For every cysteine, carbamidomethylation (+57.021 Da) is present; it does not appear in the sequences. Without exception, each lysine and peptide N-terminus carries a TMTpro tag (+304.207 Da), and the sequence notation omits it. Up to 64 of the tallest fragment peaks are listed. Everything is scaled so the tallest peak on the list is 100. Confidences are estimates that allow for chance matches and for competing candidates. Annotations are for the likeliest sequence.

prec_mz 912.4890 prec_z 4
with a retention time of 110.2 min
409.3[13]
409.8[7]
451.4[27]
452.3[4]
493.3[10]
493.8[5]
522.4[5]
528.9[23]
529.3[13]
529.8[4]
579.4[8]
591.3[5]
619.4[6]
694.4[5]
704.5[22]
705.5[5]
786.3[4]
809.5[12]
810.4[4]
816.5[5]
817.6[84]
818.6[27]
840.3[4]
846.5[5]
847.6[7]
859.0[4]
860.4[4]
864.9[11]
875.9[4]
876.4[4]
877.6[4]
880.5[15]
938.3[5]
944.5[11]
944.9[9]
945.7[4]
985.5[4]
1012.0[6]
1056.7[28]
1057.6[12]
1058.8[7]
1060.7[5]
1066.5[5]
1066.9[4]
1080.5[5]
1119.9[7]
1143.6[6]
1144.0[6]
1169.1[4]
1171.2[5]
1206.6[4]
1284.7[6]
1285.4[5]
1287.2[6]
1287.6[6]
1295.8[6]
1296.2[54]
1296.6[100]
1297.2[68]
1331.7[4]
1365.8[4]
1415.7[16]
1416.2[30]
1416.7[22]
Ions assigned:
* 451.4 = y(1)
* 522.4 = y(2)
* 579.4 = y(3)
* 694.4 = y(4)
* 809.5 = y(5)
* 880.5 = y(6)
* 1080.5 = y(8)
* 1296.6 = y(23)^2+
* 1331.7 = y(24)^2+
* 1416.2 = y(26)^2+
* 591.3 = b(4)
* 704.5 = b(5)
* 817.6 = b(6)
* 409.3 = b(6)^2+
* 493.3 = b(8)^2+
* 1056.7 = b(9)
* 528.9 = b(9)^2+
* 452.3 = y(1) isotope
* 705.5 = b(5) isotope
* 810.4 = y(5) isotope
* 818.6 = b(6) isotope
* 1057.6 = b(9) isotope
Leading candidate: AGGTLLPAAPGTETEWLDALAAGVSLADDGAK 90%
Modifications: only the fixed ones
Formula: C149[13C]14H262N36[15N]4O53
Precursor mass error: -3.2 ppm
Intensity explained: 54%
Source protein: NADH-quinone oxidoreductase (KY5_4713, A0A291QDF5)
Residues: 447-478
Organism: Streptomyces formicae
Measured neutral mass: 3645.927 Da
Stretches of unproven order: A1-T4, P7-A8, P10-V24, S25-L26

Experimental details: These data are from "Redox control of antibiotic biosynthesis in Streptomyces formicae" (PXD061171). Organism: Streptomyces formicae. Experimental condition: material: whole-cell biomass; medium: SFM agar; time: 5 days growth. Protease for the digest: trypsin. MS/MS on Orbitrap Eclipse, fragmentation by CID. Fragment tolerance: 0.5 m/z.